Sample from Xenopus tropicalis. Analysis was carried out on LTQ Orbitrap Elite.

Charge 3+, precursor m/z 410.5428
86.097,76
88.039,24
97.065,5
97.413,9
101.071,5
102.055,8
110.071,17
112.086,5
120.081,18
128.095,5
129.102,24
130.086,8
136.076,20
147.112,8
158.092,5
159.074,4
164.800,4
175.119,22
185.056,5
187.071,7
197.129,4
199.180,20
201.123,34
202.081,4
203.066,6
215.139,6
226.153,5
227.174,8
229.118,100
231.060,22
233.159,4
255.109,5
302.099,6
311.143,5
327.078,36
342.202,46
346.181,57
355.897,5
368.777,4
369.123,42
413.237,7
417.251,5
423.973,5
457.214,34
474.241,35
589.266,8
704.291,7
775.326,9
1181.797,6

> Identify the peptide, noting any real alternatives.
VEIIAN[Deamidated]DQGNR
Confidence: very strong
Competing matches: -

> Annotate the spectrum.
- immonium L/I, 86.097
- immonium D, 88.039
- immonium Q, 101.071
- immonium E, 102.055
- immonium R-17, 112.086
- y1-17, 158.092
- internal AN[Deamidated]-28, 159.074
- y1, 175.119
- internal AN[Deamidated], 187.071
- internal II-28, 199.180
- a2, 201.123
- internal N[Deamidated]D-28, 203.066
- internal II, 227.174
- b2, 229.118
- internal N[Deamidated]D, 231.060
- internal AN[Deamidated]D, 302.099
- b3, 342.202
- y3, 346.181
- internal IIAN[Deamidated], 413.237
- y4-17, 457.214
- y4, 474.241
- y5, 589.266
- y6, 704.291
- y7, 775.326

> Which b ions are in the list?
b2 and b3.